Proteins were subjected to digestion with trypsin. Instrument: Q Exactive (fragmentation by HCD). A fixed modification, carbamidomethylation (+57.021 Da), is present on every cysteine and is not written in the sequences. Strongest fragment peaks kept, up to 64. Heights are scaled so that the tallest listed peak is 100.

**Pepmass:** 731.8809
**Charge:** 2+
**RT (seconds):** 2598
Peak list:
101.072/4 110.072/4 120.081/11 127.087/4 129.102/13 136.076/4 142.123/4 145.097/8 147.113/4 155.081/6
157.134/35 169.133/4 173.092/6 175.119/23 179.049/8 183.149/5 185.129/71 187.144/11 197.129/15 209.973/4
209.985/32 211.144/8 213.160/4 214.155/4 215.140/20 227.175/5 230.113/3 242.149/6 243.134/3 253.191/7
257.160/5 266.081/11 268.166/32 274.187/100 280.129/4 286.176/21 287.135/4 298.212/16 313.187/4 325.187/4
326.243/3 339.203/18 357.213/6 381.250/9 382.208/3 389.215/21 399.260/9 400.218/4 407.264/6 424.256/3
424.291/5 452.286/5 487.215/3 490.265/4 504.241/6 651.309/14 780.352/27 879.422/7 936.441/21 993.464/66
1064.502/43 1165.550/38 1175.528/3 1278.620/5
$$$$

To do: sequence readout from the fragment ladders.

The precursor is at m/z 731.8809, its charge is 2+, and its neutral mass is 1461.747 Da.

y series | from C-terminus | start H2O + H+ (19.018):
y1 175.119: +156.101 = R
y2 274.187: +99.068 = V
y3 389.215: +115.028 = D
y4 504.241: +115.026 = D
y5 651.309: +147.068 = F
y6 780.352: +129.043 = E
y7 879.422: +99.070 = V
y8 936.441: +57.019 = G
y9 993.464: +57.023 = G
y10 1064.502: +71.038 = A
y11 1165.550: +101.048 = T
Last y ion to whole peptide (MH+): 297.20 = a stretch that the mass alone does not identify

b series read N-terminus first; origin at a proton (1.007):
b2 185.129: +184.122 = possibly A + L/I (order not shown)
b3 298.212: +113.083 = L/I
b4 399.260: +101.048 = T

Partial sequence: (184.122 Da)LTAGGVEFDDVR. Leu and Ile weigh the same, so both are written L.

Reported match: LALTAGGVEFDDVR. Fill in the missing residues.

- LA: calculated 184.121, observed 184.122
Peptide mass: 1461.746 Da (calculated).

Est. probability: 0.99
Fragment ions:
* 120.081 = Imm-F
* 145.097 = TA-CO internal
* 155.081 = TA-H2O internal
* 157.134 = a(2)
* 173.092 = TA internal
* 175.119 = y(1)
* 185.129 = b(2)
* 187.144 = LT-CO internal
* 197.129 = LT-H2O internal
* 215.140 = LT internal
* 230.113 = TAG internal
* 257.160 = y(2)-NH3
* 268.166 = ALT-H2O internal
* 274.187 = y(2)
* 286.176 = ALT internal
* 287.135 = TAGG internal
* 298.212 = b(3)
* 357.213 = ALTA internal
* 381.250 = b(4)-H2O
* 389.215 = y(3)
* 399.260 = b(4)
* 452.286 = b(5)-H2O
* 487.215 = y(4)-NH3
* 504.241 = y(4)
* 651.309 = y(5)
* 780.352 = y(6)
* 879.422 = y(7)
* 936.441 = y(8)
* 993.464 = y(9)
* 1064.502 = y(10)
* 1165.550 = y(11)